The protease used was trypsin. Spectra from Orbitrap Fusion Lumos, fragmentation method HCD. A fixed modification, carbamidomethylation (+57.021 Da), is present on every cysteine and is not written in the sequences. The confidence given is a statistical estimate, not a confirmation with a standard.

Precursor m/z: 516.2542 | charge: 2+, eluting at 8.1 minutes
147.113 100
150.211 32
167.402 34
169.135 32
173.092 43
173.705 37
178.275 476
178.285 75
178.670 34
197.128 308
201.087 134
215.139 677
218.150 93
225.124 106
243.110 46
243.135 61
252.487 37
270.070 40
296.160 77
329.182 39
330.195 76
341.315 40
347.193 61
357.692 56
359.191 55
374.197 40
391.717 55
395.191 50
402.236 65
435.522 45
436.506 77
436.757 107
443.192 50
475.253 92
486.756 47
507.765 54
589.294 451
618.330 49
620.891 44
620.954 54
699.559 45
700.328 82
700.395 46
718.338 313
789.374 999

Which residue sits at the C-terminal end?
K, lysine.

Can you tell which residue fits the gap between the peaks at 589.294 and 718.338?
A difference of 129.044 is observed; it matches glutamate (E), residue mass 129.043.

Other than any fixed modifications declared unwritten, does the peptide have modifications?
No modification to report.

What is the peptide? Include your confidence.
- EIAENQEAK | firm

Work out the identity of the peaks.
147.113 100 y1
150.211 32 ?
167.402 34 ?
169.135 32 ?
173.092 43 int. AE-CO
173.705 37 ?
178.275 476 ?
178.285 75 ?
178.670 34 ?
197.128 308 ?
201.087 134 int. AE
215.139 677 a2
218.150 93 y2
225.124 106 b2-H2O
243.110 46 int. NQ
243.135 61 b2
252.487 37 ?
270.070 40 ?
296.160 77 b3-H2O
329.182 39 y3-H2O
330.195 76 ?
341.315 40 ?
347.193 61 y3
357.692 56 ?
359.191 55 ?
374.197 40 ?
391.717 55 ?
395.191 50 y7 2+
402.236 65 ?
435.522 45 ?
436.506 77 ?
436.757 107 ?
443.192 50 int. AENQ
475.253 92 y4
486.756 47 ?
507.765 54 ?
589.294 451 y5
618.330 49 ?
620.891 44 ?
620.954 54 ?
699.559 45 ?
700.328 82 y6-H2O
700.395 46 ?
718.338 313 y6
789.374 999 y7